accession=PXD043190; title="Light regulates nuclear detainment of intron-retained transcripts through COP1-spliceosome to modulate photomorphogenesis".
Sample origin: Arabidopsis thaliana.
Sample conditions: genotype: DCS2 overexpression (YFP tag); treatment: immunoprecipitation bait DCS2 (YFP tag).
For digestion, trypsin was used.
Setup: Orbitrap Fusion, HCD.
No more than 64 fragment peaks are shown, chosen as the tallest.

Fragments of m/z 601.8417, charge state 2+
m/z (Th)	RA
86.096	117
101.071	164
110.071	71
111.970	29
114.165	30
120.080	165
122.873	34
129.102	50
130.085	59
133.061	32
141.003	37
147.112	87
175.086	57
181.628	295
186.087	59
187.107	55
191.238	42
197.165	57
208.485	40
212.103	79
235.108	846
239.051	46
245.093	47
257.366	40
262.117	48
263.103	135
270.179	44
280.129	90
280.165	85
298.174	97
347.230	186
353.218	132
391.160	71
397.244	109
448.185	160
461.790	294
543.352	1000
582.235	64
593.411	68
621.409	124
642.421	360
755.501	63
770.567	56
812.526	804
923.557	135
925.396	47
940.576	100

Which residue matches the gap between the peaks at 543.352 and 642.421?
The two peaks differ by 99.069; this matches valine (V), residue mass 99.068.

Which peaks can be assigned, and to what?
* 147.112 = y(1) +K
* 347.230 = y(3) +TV
* 543.352 = y(5) +PV
* 642.421 = y(6) +V
* 755.501 = y(7) +L
* 812.526 = y(8) +G
* 940.576 = y(9) +Q
* 263.103 = b(2) +DF
* 391.160 = b(3) +Q
* 448.185 = b(4) +G
* 129.102 = y(1)-H2O
* 130.085 = y(1)-NH3
* 923.557 = y(9)-NH3
* 461.790 = y(9)-H2O^2+
* 245.093 = b(2)-H2O
* 235.108 = a(2)
* 186.087 = int. QG
* 280.165 = int. PVT-H2O
* 298.174 = int. PVT
* 397.244 = int. VPVT
* 86.096 = imm(L/I)
* 101.071 = imm(Q)
* 120.080 = imm(F)

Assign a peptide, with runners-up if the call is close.
#1 DFQGLVPVTVK, probability 99%

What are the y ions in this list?
y1, y3, y5, y6, y7, y8 and y9.

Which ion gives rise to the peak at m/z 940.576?
m/z 940.576 is identified as y(9), representing the last 9 residues (QGLVPVTVK), charge 1+.